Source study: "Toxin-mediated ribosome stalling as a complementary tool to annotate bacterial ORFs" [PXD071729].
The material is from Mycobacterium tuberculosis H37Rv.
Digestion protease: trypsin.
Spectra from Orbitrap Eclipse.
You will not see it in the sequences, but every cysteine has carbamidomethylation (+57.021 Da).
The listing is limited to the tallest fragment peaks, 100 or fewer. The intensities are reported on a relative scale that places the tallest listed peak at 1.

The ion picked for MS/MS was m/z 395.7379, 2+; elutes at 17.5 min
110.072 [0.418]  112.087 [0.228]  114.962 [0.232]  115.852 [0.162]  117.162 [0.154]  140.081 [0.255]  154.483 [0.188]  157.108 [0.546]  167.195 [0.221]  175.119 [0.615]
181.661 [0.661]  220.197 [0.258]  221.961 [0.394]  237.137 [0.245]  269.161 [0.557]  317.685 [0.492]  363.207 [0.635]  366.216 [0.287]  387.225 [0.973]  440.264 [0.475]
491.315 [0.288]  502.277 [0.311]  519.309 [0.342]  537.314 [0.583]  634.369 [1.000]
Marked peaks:
112.087 immonium R-NH3
157.108 y1-H2O
175.119 y1
237.137 b2-NH3
269.161 y5²⁺
317.685 y6²⁺
387.225 p-NH3²⁺
440.264 y4
502.277 b5-NH3
519.309 b5
537.314 y5
634.369 y6
Match: RPPPAPR
ID confidence: confident, 98%
Runners-up: none found
Error: +0.4 ppm
Intensity explained: 61%
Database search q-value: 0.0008
Source protein: L,D-transpeptidase 5 (lprQ, P9WKV3)
Species: Mycobacterium tuberculosis
Residues the ladder does not order: P4-A5